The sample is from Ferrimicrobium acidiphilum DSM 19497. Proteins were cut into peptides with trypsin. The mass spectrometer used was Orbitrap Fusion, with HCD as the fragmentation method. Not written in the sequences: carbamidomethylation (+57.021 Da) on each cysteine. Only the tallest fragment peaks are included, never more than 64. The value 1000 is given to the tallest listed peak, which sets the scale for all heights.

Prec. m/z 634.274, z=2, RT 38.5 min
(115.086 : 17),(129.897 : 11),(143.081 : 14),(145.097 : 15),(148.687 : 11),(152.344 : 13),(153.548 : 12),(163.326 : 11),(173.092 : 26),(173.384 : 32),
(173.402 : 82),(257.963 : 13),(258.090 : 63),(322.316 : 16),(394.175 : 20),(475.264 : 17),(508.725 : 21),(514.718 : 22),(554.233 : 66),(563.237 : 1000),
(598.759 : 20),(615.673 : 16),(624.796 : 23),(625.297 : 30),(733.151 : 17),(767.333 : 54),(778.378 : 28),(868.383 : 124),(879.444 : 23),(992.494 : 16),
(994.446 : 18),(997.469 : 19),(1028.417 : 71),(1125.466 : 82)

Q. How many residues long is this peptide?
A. It contains 12 residues.

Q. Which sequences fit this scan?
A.
- AAPCTSSQASCK (0.99)

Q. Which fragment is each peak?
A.
- 115.086: a2+
- 143.081: b2+
- 258.090: int(PC)
- 394.175: y3+
- 554.233: y10-H2O++
- 563.237: y10++
- 598.759: y11++
- 767.333: y7+
- 868.383: y8+
- 1028.417: y9+
- 1125.466: y10+